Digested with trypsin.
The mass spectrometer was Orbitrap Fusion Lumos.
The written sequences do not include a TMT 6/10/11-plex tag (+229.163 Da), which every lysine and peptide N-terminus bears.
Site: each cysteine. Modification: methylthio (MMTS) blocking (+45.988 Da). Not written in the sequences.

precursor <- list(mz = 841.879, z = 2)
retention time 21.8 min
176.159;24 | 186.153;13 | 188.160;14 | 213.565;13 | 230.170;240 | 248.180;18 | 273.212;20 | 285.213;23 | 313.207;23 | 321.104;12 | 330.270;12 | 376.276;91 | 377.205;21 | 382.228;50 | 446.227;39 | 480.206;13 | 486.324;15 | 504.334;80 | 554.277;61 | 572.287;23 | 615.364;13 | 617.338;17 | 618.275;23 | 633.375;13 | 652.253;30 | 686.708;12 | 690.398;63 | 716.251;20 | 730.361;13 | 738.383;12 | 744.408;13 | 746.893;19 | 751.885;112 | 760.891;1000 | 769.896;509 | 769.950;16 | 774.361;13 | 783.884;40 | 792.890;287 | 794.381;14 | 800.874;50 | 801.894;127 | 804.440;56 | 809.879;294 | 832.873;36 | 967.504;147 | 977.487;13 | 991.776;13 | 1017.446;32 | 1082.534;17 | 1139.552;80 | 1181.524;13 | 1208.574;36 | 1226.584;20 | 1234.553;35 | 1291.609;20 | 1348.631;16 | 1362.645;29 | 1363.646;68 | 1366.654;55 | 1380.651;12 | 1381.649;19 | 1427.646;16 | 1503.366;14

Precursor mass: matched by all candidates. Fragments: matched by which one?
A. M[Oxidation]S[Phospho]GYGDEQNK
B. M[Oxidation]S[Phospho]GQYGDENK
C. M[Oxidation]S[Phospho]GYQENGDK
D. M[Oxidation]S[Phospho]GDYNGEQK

Final answer: D, M[Oxidation]S[Phospho]GDYNGEQK. The b and y ion matches total 4 for A, 4 for B, 4 for C and 10 for D.

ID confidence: firm
Ion assignments: parent-CH4SO^2 809.879; parent-H3PO4^2 792.890; intact tag 230.170; y6 967.504; y1 376.276; y8 1139.552; y2 504.334; y4 690.398; y5 804.440; b2-H3PO4 446.227; y9-H3PO4 1208.574; parent-H2O^2 832.873; b4-CH4SO 652.253; b4-H3PO4 618.275; b1 377.205; b4 716.251; y7 1082.534; y2-H2O 486.324; y3 633.375; b2-CH4SO 480.206; y3-H2O 615.364